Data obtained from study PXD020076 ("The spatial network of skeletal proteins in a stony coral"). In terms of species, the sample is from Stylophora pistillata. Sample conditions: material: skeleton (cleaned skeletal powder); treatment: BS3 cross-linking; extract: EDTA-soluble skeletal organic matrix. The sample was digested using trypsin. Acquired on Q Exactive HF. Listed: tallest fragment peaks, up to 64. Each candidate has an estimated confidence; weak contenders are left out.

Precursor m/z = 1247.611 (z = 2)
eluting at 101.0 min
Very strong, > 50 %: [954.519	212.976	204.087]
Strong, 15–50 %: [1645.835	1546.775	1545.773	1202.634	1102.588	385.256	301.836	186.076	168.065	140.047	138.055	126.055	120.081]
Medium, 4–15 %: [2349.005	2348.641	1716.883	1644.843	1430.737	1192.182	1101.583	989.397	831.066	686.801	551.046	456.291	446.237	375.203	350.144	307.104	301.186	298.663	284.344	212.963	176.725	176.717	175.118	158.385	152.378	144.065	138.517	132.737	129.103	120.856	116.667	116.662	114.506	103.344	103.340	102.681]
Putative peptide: FVQAADM[Oxidation]AVDDITFPGC[Carbamidomethyl]ALAPIR (confident, 99%)
Modifications: oxidation on M7 and carbamidomethylation on C17
Elemental formula: C110H172N28O34S2
Theoretical neutral mass: 2493.2032 Da
Explained intensity: 41%
Bond coverage: 11 of 22
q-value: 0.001
Protein match: MAM and LDL-receptor class A domain-containing protein 1 (MALRD1, A0A2B4S394)
Protein positions: 5982-6004
Species: Stylophora pistillata
Measured neutral mass: 2493.207 Da
Residues whose order the peaks leave open: F1-Q3, A5-A8, D11-I12, P15-L19, P21-I22
Annotated peaks:
  175.12 y1 +R
  385.26 y3 +PI
  456.29 y4 +A
  954.52 y9
  1101.58 y10 +F
  1202.63 y11 +T
  1430.74 y13 +DI
  1545.77 y14 +D
  1644.84 y15 +V
  375.20 b3 +FVQ
  446.24 b4 +A
  120.08 Imm-F
  1102.59 y10 isotope
  1546.78 y14 isotope
  1645.84 y15 isotope